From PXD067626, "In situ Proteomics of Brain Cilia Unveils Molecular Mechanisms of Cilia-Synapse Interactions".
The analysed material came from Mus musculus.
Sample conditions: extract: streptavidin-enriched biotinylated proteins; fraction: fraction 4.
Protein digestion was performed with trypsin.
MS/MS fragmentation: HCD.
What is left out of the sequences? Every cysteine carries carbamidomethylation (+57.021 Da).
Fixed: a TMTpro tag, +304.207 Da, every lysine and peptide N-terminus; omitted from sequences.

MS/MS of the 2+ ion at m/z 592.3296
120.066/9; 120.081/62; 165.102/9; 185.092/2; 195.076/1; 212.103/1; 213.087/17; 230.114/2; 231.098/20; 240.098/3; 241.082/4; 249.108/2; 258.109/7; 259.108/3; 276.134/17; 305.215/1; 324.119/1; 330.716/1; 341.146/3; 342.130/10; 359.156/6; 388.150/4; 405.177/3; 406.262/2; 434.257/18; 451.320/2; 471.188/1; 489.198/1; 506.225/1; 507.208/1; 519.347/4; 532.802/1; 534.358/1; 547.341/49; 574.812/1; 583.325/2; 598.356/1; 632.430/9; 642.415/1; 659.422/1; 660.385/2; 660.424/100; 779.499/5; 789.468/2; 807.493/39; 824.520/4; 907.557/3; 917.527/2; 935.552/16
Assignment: ELIFQET, high
Modifications: only the fixed ones
Molecular formula: C48[13C]7H87N9[15N]2O17
Calculated monoisotopic mass: 1182.6457 Da
Intensity explained: 84%
Cleavages seen: 6 of 6
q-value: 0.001
Source protein: Mitogen-activated protein kinase 3 (Mapk3, Q63844)
Location: 363-369
Protein's organism: Mus musculus
Precursor neutral mass: 1182.645 Da
Order not shown by the fragments: none
Ion assignments: 660.424 (b3+); 120.081 (Imm-F); 547.341 (b2+); 807.493 (b4+); 231.098 (y2-H2O+); 434.257 (b1+); 276.134 (int. FQ); 935.552 (b5+); 120.066 (y1+); 632.430 (a3+); 258.109 (int. QE); 359.156 (y3-H2O+); 779.499 (a4+); 519.347 (a2+); 405.177 (int. FQE); 240.098 (int. QE-H2O); 907.557 (a5+); 249.108 (y2+); 583.325 (prec-H2O++); 230.114 (int. QE-CO); 406.262 (a1+); 506.225 (y4-H2O+); 507.208 (y4-NH3+); 305.215 (tag ion); 642.415 (b3-H2O+)